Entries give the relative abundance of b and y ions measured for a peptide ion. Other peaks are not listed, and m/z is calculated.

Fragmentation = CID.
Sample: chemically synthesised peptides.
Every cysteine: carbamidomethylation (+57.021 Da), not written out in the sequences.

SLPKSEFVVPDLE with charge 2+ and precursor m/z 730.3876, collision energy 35
(261.145) 3 <y2>
(298.176) 1 <b3>
(376.171) 1 <y3>
(395.211) 1 <b7++>
(426.271) 1 <b4>
(444.745) 1 <b8++>
(473.224) 87 <y4>
(494.279) 1 <b9++>
(513.303) 1 <b5>
(542.805) 1 <b10++>
(572.293) 24 <y5>
(581.803) 1 <y10++>
(600.319) 2 <b11++>
(630.330) 45 <y11++>
(642.346) 3 <b6>
(656.861) 12 <b12++>
(671.361) 2 <y6>
(686.872) 1 <y12++>
(789.414) 2 <b7>
(818.429) 2 <y7>
(888.483) 19 <b8>
(947.472) 1 <y8>
(987.551) 100 <b9>
(1034.504) 1 <y9>
(1084.604) 1 <b10>
(1162.599) 1 <y10>
(1199.631) 3 <b11>
(1259.652) 3 <y11>
(1312.715) 1 <b12>

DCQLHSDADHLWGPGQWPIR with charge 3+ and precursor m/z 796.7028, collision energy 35
(276.065) 5 <b2>
(286.171) 1 <y4++>
(288.203) 1 <y2>
(350.200) 1 <y5++>
(371.153) 2 <b6++>
(378.711) 1 <y6++>
(385.256) 11 <y3>
(404.123) 7 <b3>
(427.238) 3 <y7++>
(428.666) 3 <b7++>
(464.185) 1 <b8++>
(517.208) 12 <b4>
(548.788) 10 <y9++>
(571.335) 16 <y4>
(590.228) 54 <b10++>
(605.330) 9 <y10++>
(646.770) 34 <b11++>
(654.266) 13 <b5>
(673.859) 16 <y11++>
(699.394) 16 <y5>
(739.810) 26 <b12++>
(741.298) 13 <b6>
(756.415) 9 <y6>
(766.891) 10 <y13++>
(768.320) 55 <b13++>
(824.405) 8 <y14++>
(845.357) 3 <b15++>
(853.468) 52 <y7>
(856.325) 15 <b7>
(867.921) 13 <y15++>
(909.387) 18 <b16++>
(910.489) 64 <y8>
(927.362) 6 <b8>
(936.450) 100 <y16++>
(1002.426) 18 <b17++>
(1042.389) 29 <b9>
(1050.953) 4 <b18++>
(1057.022) 13 <y18++>
(1096.569) 75 <y9>
(1107.495) 11 <b19++>
(1179.448) 8 <b10>
(1209.653) 5 <y10>
(1292.532) 4 <b11>
(1346.712) 5 <y11>
(1461.739) 1 <y12>
(1478.612) 1 <b12>
(1535.633) 3 <b13>

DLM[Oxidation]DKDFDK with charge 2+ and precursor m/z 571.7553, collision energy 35
(229.118) 6 <b2>
(262.140) 9 <y2>
(310.141) 1 <b5++>
(326.669) 1 <y5++>
(367.655) 1 <b6++>
(376.154) 9 <b3>
(384.182) 1 <y6++>
(409.208) 70 <y3>
(441.189) 1 <b7++>
(457.700) 57 <y7++>
(491.181) 16 <b4>
(514.242) 100 <y8++>
(524.235) 16 <y4>
(619.276) 7 <b5>
(652.330) 34 <y5>
(734.303) 66 <b6>
(767.357) 35 <y6>
(881.371) 12 <b7>
(914.392) 22 <y7>
(996.398) 42 <b8>
(1027.476) 1 <y8>

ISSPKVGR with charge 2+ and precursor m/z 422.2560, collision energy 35
(175.119) 1 <y1>
(201.123) 7 <b2>
(230.156) 5 <y4++>
(232.140) 4 <y2>
(278.682) 38 <y5++>
(288.155) 1 <b3>
(322.198) 100 <y6++>
(331.209) 10 <y3>
(335.200) 1 <b7++>
(365.714) 53 <y7++>
(385.208) 1 <b4>
(459.304) 6 <y4>
(513.303) 1 <b5>
(556.357) 62 <y5>
(612.372) 2 <b6>
(643.389) 31 <y6>
(669.393) 1 <b7>
(730.421) 17 <y7>

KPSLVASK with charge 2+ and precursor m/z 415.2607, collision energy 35
(147.113) 47 <y1>
(202.629) 1 <y4++>
(213.639) 4 <b4++>
(226.155) 5 <b2>
(234.145) 2 <y2>
(259.171) 17 <y5++>
(263.173) 4 <b5++>
(298.692) 2 <b6++>
(302.687) 6 <y6++>
(305.182) 2 <y3>
(313.187) 20 <b3>
(342.208) 3 <b7++>
(351.213) 14 <y7++>
(404.250) 10 <y4>
(426.271) 90 <b4>
(517.334) 8 <y5>
(525.340) 4 <b5>
(596.377) 5 <b6>
(604.366) 30 <y6>
(683.409) 36 <b7>
(701.419) 100 <y7>

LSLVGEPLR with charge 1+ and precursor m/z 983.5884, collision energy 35
(288.203) 1 <y2>
(314.207) 1 <b3>
(385.256) 100 <y3>
(413.276) 1 <b4>
(470.297) 1 <b5>
(514.298) 5 <y4>
(571.320) 14 <y5>
(599.340) 5 <b6>
(670.388) 14 <y6>
(696.393) 5 <b7>
(783.472) 13 <y7>
(809.477) 7 <b8>
(870.504) 8 <y8>

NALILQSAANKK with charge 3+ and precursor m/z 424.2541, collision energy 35
(147.113) 1 <y1>
(186.087) 8 <b2>
(266.166) 1 <y5++>
(275.208) 1 <y2>
(299.171) 6 <b3>
(309.682) 1 <y6++>
(373.711) 2 <y7++>
(412.255) 4 <b4>
(430.253) 5 <y8++>
(460.288) 1 <y4>
(486.795) 39 <y9++>
(525.340) 1 <b5>
(531.325) 1 <y5>
(543.338) 100 <y10++>
(562.825) 1 <b11++>
(578.856) 7 <y11++>
(618.357) 3 <y6>
(653.398) 1 <b6>
(740.430) 1 <b7>
(746.416) 1 <y7>
(859.500) 1 <y8>

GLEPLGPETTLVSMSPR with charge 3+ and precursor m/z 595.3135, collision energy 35
(171.113) 5 <b2>
(175.119) 3 <y1>
(180.106) 1 <y3++>
(245.626) 1 <y4++>
(272.172) 4 <y2>
(289.142) 5 <y5++>
(300.155) 22 <b3>
(338.676) 9 <y6++>
(359.204) 20 <y3>
(395.218) 2 <y7++>
(397.208) 3 <b4>
(445.742) 4 <y8++>
(490.244) 19 <y4>
(496.266) 8 <y9++>
(510.292) 15 <b5>
(560.787) 5 <y10++>
(567.314) 19 <b6>
(577.276) 100 <y5>
(609.313) 3 <y11++>
(637.824) 23 <y12++>
(664.366) 5 <b7>
(676.345) 14 <y6>
(694.366) 3 <y13++>
(742.893) 71 <y14++>
(789.429) 9 <y7>
(807.414) 16 <y15++>
(890.476) 5 <y8>
(894.457) 1 <b9>
(991.524) 1 <y9>
(1108.589) 1 <b11>
(1120.567) 1 <y10>
(1207.657) 1 <b12>
(1217.620) 1 <y11>

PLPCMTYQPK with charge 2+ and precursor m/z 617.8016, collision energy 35
(211.144) 4 <b2>
(244.166) 2 <y2>
(308.197) 1 <b3>
(372.224) 1 <y3>
(384.191) 1 <y6++>
(464.207) 1 <y7++>
(468.228) 1 <b4>
(512.733) 100 <y8++>
(535.287) 1 <y4>
(569.275) 3 <y9++>
(599.268) 3 <b5>
(636.335) 1 <y5>
(700.316) 1 <b6>
(767.376) 2 <y6>
(863.379) 1 <b7>
(927.406) 1 <y7>
(991.438) 2 <b8>
(1024.459) 30 <y8>
(1088.490) 1 <b9>
(1137.543) 1 <y9>

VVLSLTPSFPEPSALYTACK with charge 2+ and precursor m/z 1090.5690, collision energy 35
(307.143) 1 <y2>
(312.228) 1 <b3>
(378.181) 2 <y3>
(399.260) 2 <b4>
(479.228) 6 <y4>
(512.344) 4 <b5>
(570.274) 4 <y10++>
(613.392) 13 <b6>
(642.292) 4 <y5>
(692.334) 2 <y12++>
(710.445) 2 <b7>
(755.376) 7 <y6>
(784.377) 10 <y14++>
(797.477) 5 <b8>
(826.413) 5 <y7>
(834.901) 8 <y15++>
(891.443) 4 <y16++>
(913.445) 4 <y8>
(934.959) 8 <y17++>
(944.545) 19 <b9>
(991.501) 11 <y18++>
(1010.498) 18 <y9>
(1041.598) 8 <b10>
(1139.540) 3 <y10>
(1170.641) 4 <b11>
(1236.593) 70 <y11>
(1267.693) 2 <b12>
(1354.725) 3 <b13>
(1383.661) 10 <y12>
(1425.762) 7 <b14>
(1470.693) 6 <y13>
(1538.846) 4 <b15>
(1567.746) 100 <y14>
(1668.794) 16 <y15>
(1701.910) 4 <b16>
(1781.878) 2 <y16>
(1802.958) 2 <b17>
(1868.910) 1 <y17>
(1873.995) 3 <b18>

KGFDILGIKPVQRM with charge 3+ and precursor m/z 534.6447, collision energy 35
(150.058) 1 <y1>
(167.100) 1 <b3++>
(186.124) 1 <b2>
(217.613) 1 <y3++>
(267.147) 1 <y4++>
(281.155) 1 <b5++>
(306.159) 1 <y2>
(315.673) 13 <y5++>
(333.192) 1 <b3>
(337.697) 1 <b6++>
(366.208) 1 <b7++>
(379.721) 5 <y6++>
(422.750) 1 <b8++>
(434.218) 4 <y3>
(436.263) 1 <y7++>
(448.219) 3 <b4>
(464.773) 4 <y8++>
(486.797) 1 <b9++>
(521.315) 4 <y9++>
(533.286) 1 <y4>
(561.303) 1 <b5>
(577.858) 10 <y10++>
(584.858) 1 <b11++>
(630.339) 65 <y5>
(635.371) 5 <y11++>
(648.887) 1 <b12++>
(674.387) 2 <b6>
(708.905) 12 <y12++>
(726.938) 1 <b13++>
(731.409) 4 <b7>
(737.416) 100 <y13++>
(758.434) 5 <y6>
(844.493) 22 <b8>
(871.518) 1 <y7>
(928.540) 3 <y8>
(972.588) 3 <b9>
(1041.624) 1 <y9>
(1069.641) 1 <b10>
(1154.708) 1 <y10>
(1168.709) 1 <b11>
(1269.735) 1 <y11>
(1296.767) 1 <b12>

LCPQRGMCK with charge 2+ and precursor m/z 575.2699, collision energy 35
(248.106) 1 <y4++>
(274.122) 22 <b2>
(307.143) 5 <y2>
(326.157) 1 <y5++>
(328.171) 1 <b5++>
(371.175) 1 <b3>
(390.186) 1 <y6++>
(422.202) 2 <b7++>
(438.184) 2 <y3>
(438.713) 68 <y7++>
(495.205) 8 <y4>
(499.233) 3 <b4>
(502.217) 3 <b8++>
(518.728) 19 <y8++>
(651.307) 2 <y5>
(655.334) 3 <b5>
(712.356) 3 <b6>
(779.365) 2 <y6>
(843.396) 11 <b7>
(876.418) 100 <y7>
(1003.427) 8 <b8>
(1036.448) 1 <y8>

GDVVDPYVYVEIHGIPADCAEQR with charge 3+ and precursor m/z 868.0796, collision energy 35
(252.132) 1 <y4++>
(272.124) 4 <b3>
(303.178) 1 <y2>
(371.193) 5 <b4>
(425.180) 1 <y7++>
(432.220) 1 <y3>
(473.706) 8 <y8++>
(486.219) 7 <b5>
(503.257) 1 <y4>
(530.248) 1 <y9++>
(583.272) 1 <b6>
(627.288) 1 <y11++>
(663.288) 2 <y5>
(683.830) 1 <y12++>
(743.864) 1 <b13++>
(746.336) 2 <b7>
(748.352) 3 <y13++>
(772.375) 1 <b14++>
(778.315) 4 <y6>
(797.886) 2 <y14++>
(828.917) 21 <b15++>
(845.404) 5 <b8>
(849.352) 2 <y7>
(877.443) 1 <b16++>
(879.417) 6 <y15++>
(912.962) 1 <b17++>
(928.952) 2 <y16++>
(946.405) 19 <y8>
(970.475) 1 <b18++>
(1008.467) 1 <b9>
(1010.483) 3 <y17++>
(1050.491) 2 <b19++>
(1059.010) 92 <y18++>
(1059.489) 92 <y9>
(1107.536) 2 <b10>
(1116.510) 100 <y10>
(1116.523) 100 <y19++>
(1150.531) 1 <b21++>
(1166.057) 43 <y20++>
(1214.560) 1 <b22++>
(1215.592) 3 <y21++>
(1236.578) 1 <b11>
(1253.569) 1 <y11>
(1349.662) 1 <b12>
(1486.721) 1 <b13>
(1495.696) 1 <y13>
(1543.743) 1 <b14>
(1594.764) 1 <y14>
(1656.827) 1 <b15>